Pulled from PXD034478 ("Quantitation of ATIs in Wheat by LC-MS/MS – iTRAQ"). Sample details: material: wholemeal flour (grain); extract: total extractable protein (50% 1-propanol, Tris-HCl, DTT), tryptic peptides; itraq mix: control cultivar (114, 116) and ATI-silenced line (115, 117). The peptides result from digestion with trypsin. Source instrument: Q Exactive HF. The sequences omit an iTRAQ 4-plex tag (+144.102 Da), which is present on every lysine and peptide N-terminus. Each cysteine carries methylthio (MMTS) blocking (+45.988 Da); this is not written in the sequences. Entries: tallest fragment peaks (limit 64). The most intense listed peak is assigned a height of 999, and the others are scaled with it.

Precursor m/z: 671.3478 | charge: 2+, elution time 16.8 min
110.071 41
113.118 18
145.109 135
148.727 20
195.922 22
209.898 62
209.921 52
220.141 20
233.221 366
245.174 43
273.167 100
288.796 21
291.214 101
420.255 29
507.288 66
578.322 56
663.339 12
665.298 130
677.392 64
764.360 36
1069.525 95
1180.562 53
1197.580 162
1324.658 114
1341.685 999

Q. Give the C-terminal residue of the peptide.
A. Residue: lysine (K).

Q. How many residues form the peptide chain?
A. Peptide length = 9 residues.

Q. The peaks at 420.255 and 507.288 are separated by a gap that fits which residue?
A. They sit 87.033 apart, and that matches serine (S) (residue mass 87.032).

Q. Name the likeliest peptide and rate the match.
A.
  QYNDVASEK 99%

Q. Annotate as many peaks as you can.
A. 291.214 is y1, 420.255 is y2, 507.288 is y3, 578.322 is y4, 677.392 is y5, 1069.525 is y8, 273.167 is b1, 665.298 is b4, 764.360 is b5, 245.174 is a1, 1341.685 is parent, 145.109 is whole tag

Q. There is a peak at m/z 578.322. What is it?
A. The signal at m/z 578.322 is annotated y4: the last 4 residues (ASEK), charge 1+.